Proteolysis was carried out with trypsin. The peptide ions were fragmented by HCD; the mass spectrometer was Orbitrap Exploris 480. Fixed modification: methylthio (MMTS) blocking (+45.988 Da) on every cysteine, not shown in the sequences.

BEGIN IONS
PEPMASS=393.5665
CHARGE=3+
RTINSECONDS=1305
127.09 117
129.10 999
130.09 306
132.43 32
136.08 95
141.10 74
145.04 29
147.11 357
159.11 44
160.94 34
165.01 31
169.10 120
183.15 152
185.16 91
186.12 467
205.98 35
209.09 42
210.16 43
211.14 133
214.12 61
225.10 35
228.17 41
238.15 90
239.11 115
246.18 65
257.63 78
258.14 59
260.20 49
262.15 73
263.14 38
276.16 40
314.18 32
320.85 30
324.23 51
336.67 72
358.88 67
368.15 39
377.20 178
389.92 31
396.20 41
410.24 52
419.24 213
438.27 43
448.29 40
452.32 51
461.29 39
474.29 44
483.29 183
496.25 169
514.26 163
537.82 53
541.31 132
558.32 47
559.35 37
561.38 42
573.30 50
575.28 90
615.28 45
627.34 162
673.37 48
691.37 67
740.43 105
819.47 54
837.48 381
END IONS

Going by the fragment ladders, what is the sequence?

A neutral mass of 1177.678 Da follows from the precursor at m/z 393.5665 with charge 3+.

y series, C-terminal residue first, counted from water plus a proton (19.018):
y1 147.11: +128.09 = K
y2 276.16: +129.05 = E
y3 377.20: +101.04 = T
y4 514.26: +137.06 = H
y5 627.34: +113.08 = L/I
y6 740.43: +113.09 = L/I
y7 837.48: +97.05 = P
Remainder from the last y ion to MH+: 341.20 = an unresolved gap

These steps get as far as [341.20]PLLHTEK, leaving the gaps open. I and L are not distinguished.

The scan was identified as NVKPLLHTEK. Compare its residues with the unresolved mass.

341.20: NVK, 341.206 by calculation
Whole peptide: calculated 1177.682 Da, measured 1177.678.

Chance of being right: 0.99
Fragment matches: 147.11 = y1, 276.16 = y2, 377.20 = y3, 514.26 = y4, 257.63 = y4^2, 627.34 = y5, 314.18 = y5^2, 740.43 = y6, 837.48 = y7, 419.24 = y7^2, 483.29 = y8^2, 214.12 = b2, 129.10 = y1-18, 130.09 = y1-17, 258.14 = y2-18, 496.25 = y4-18, 819.47 = y7-18, 410.24 = y7-18^2, 474.29 = y8-18^2, 186.12 = a2, 183.15 = internal PL-28, 211.14 = internal PL, 228.17 = internal VK, 239.11 = internal HT, 324.23 = internal PLL, 368.15 = internal HTE, 452.32 = internal KPLL, 461.29 = internal PLLH, 691.37 = internal PLLHTE